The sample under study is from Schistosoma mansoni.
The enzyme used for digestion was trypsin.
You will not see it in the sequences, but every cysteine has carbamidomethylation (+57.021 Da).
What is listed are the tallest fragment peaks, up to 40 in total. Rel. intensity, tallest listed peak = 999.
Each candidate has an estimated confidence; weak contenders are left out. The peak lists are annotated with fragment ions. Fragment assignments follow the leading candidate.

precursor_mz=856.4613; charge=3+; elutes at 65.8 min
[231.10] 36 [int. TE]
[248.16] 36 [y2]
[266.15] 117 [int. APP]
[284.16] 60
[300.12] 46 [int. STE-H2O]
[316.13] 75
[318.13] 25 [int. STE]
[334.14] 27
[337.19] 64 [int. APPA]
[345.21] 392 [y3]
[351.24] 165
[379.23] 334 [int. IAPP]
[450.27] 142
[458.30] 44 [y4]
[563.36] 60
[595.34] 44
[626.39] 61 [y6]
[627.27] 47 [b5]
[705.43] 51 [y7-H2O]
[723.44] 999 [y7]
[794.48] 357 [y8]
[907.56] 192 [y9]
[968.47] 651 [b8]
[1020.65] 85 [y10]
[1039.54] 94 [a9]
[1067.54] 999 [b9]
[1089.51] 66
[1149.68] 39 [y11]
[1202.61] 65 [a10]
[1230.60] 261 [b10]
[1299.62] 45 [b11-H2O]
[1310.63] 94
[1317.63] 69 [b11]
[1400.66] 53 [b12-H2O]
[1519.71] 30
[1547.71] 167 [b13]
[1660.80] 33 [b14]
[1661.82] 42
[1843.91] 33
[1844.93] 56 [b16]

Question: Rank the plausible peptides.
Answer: RPEEDLDIVYSTELIAPPAIPTK - very high

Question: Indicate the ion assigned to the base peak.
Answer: The peak at m/z 723.44 is y7: the last 7 residues (PPAIPTK), charge 1+.

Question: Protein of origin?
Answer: DH domain-containing protein (A0A3Q0KQR6), residues 392 to 414 (other genes whose proteins hold it: 4).

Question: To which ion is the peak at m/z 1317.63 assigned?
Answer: The identity of the m/z 1317.63 peak is b11: the first 11 residues (RPEEDLDIVYS), charge 1+.

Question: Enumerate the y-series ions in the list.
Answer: y2, y3, y4, y6, y7, y8, y9, y10 and y11.